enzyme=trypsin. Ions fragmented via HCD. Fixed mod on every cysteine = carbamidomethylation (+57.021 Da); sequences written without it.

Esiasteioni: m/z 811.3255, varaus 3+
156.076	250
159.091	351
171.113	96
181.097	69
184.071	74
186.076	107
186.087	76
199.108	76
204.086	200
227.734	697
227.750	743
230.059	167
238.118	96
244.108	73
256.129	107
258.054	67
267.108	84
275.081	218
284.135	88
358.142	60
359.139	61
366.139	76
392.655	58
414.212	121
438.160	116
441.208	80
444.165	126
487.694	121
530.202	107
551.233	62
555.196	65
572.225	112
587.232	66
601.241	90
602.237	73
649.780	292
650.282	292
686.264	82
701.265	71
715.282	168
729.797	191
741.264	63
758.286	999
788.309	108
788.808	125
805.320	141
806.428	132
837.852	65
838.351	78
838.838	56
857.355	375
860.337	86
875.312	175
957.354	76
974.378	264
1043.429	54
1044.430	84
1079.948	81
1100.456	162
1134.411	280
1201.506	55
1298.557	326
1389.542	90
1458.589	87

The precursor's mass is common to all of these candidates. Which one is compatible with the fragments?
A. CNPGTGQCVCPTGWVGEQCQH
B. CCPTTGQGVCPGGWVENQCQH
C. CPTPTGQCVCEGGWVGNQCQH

A: CNPGTGQCVCPTGWVGEQCQH. In terms of matched b and y ions, the counts are 21 for A, 6 for B and 6 for C.

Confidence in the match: very high, 99%
Ion assignments:
ion	m/z
y1	156.076
Imm-W	159.091
internal-PT-CO	171.113
internal-PT-H2O	181.097
internal-GQ	186.087
internal-PT	199.108
internal-PGT-H2O	238.118
internal-GW	244.108
internal-PGT	256.129
b2-NH3	258.054
y2-NH3	267.108
b2	275.081
y2	284.135
internal-CPT	359.139
internal-PGTGQ	441.208
y3	444.165
b5	530.202
y4-NH3	555.196
y4	572.225
internal-PGTGQC	601.241
y11^2+	649.780
y11^2+ isotope	650.282
y5	701.265
b7	715.282
y12^2+	729.797
y6-NH3	741.264
y6	758.286
parent-H2O^3+	805.320
y7	857.355
b8	875.312
b9-NH3	957.354
b9	974.378
y8	1043.429
y9	1100.456
b10	1134.411
y10	1201.506
y11	1298.557
b13	1389.542
y12	1458.589